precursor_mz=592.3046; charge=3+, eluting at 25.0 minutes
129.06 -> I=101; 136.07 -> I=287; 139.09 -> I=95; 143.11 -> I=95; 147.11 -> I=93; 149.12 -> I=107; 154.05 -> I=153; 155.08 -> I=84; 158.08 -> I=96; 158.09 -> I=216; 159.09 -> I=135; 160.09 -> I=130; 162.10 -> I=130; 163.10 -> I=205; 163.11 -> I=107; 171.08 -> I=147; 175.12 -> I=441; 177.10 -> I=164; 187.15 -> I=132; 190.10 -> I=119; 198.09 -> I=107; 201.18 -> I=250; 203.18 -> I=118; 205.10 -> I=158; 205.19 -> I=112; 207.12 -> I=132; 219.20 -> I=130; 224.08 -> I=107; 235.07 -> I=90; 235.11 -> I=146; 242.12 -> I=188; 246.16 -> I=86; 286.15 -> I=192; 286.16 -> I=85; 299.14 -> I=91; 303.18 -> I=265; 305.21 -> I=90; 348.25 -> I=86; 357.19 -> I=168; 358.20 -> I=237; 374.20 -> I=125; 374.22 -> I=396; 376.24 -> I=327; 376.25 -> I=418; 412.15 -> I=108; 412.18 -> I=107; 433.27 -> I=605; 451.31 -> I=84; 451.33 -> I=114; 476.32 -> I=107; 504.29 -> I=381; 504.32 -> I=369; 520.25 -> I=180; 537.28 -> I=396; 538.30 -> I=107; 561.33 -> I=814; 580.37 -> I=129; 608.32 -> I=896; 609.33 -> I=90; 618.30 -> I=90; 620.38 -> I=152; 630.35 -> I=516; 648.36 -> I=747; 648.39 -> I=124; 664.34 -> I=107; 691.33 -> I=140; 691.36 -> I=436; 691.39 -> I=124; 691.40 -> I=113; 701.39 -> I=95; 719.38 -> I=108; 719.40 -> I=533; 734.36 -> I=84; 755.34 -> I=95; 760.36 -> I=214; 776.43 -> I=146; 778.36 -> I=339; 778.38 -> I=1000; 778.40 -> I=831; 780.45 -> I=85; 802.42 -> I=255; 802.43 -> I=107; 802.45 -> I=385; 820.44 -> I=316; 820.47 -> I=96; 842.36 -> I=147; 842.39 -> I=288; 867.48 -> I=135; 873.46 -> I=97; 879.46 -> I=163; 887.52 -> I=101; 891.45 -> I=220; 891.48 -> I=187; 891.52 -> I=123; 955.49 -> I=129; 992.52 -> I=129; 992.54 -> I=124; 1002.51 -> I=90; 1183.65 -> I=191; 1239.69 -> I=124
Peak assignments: 175.12 = y1 +R, 246.16 = y2 +A, 303.18 = y3 +G, 537.28 = y5 +YA, 608.32 = y6 +A, 755.34 = y7 +M(+15.99), 842.39 = y8 +S, 376.25 = b1 +(+304.21)-A, 433.27 = b2 +G, 504.32 = b3 +A, 561.33 = b4 +G, 648.36 = b5 +S, 719.40 = b6 +A, 820.44 = b7 +T, 158.09 = y1-NH3, 286.15 = y3-NH3, 357.19 = y4-NH3, 520.25 = y5-NH3, 691.36 = y7-CH4SO, 992.52 = y10-CH4SO, 691.33 = y15-H2O 2+, 630.35 = b5-H2O, 701.39 = b6-H2O, 802.43 = b7-H2O, 348.25 = a1, 476.32 = a3, 691.40 = a6, 136.07 = Imm-Y, 305.21 = tag ion
Suggested sequence: (+304.21)-AGAGSATLSM(+15.99)AYAGAR [99%]
Molecular formula: C67[13C]7H123N22[15N]O25S
Mass error: -3.8 ppm
Taxon: Felis catus
Measured neutral mass: 1773.892 Da

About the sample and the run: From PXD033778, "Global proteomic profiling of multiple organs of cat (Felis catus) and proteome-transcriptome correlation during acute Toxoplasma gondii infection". The specimen is from Felis catus. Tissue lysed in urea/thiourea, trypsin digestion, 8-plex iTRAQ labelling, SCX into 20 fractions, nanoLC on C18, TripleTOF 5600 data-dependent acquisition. Enzyme used for proteolysis: trypsin. MS instrument: TripleTOF 5600.